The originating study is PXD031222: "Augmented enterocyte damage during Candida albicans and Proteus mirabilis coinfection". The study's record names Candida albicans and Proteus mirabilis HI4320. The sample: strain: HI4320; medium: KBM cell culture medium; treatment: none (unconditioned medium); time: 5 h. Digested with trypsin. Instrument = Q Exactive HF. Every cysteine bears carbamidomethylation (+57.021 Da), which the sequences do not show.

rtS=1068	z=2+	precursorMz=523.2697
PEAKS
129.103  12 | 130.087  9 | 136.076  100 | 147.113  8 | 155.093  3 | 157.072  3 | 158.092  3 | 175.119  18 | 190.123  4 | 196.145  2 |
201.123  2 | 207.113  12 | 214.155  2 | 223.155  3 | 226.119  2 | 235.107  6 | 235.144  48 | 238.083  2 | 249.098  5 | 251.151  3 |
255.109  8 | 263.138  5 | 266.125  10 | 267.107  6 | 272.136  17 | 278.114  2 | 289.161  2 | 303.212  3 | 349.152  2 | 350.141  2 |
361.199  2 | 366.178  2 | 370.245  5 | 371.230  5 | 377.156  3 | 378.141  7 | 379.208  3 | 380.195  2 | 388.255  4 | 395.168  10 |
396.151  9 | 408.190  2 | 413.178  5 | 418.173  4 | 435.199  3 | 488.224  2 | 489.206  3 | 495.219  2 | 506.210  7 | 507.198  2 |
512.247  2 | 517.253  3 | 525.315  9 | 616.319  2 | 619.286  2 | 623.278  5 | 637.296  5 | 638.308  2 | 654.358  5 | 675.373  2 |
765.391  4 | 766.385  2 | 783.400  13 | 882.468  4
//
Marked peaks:
y1-H2O	129.103
y1-NH3	130.087
immonium Y	136.076
y1	147.113
a2	235.144
int(EH-H2O)	249.098
b2	263.138
int(HQ)	266.125
int(EH)	267.107
y3-H2O	370.245
y3-NH3	371.230
int(EHQ-H2O)	377.156
int(EEH-H2O)	378.141
int(HQI)	379.208
y3	388.255
int(EHQ)	395.168
int(EEH)	396.151
int(VEEH)	495.219
y4	525.315
y5	654.358
y6-H2O	765.391
y6	783.400
y7	882.468
Call: YVEEHQIK (0.99)
Molecular formula: C47H72N12O15 | Monoisotopic mass: 1044.5240 Da | Precursor mass error: +0.8 ppm | Bond coverage: 6 of 7 | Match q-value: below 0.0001 | Organism: Proteus mirabilis | Measured neutral mass: 1044.525 Da